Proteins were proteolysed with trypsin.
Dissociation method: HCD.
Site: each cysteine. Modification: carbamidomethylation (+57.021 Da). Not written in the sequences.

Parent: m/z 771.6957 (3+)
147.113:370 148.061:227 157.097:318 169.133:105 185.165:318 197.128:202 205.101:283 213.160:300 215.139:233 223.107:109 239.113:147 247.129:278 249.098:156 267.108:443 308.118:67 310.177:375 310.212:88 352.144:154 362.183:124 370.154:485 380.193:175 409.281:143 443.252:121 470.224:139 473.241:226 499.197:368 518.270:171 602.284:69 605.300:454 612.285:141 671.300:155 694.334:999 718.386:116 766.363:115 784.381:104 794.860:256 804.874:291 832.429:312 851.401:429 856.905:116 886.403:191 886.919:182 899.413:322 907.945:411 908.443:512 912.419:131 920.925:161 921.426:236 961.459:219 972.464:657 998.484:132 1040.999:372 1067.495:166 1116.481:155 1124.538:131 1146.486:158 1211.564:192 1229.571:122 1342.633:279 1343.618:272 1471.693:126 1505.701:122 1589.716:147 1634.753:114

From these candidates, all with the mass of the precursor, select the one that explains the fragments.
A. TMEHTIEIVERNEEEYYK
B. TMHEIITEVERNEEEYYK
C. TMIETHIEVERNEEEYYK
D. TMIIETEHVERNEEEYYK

B, that is, TMHEIITEVERNEEEYYK. Matched b and y ions per candidate: 9 for A, 13 for B, 6 for C and 6 for D.

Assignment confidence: 0.99
Ions assigned:
147.113: y1 +K
310.177: y2 +Y
473.241: y3 +Y
602.284: y4 +E
794.860: y12²⁺
851.401: y13²⁺ +I
907.945: y14²⁺ +I
972.464: y15²⁺ +E
1040.999: y16²⁺ +H
694.334: y16³⁺
370.154: b3 +TMH
499.197: b4 +E
612.285: b5 +I
920.925: b15²⁺
671.300: y10-NH3²⁺
352.144: b3-H2O
912.419: b15-NH3²⁺
205.101: a2
362.183: internal HEI-H2O
380.193: internal HEI
443.252: internal ITEV
908.443: y14²⁺+i
921.426: b15²⁺+i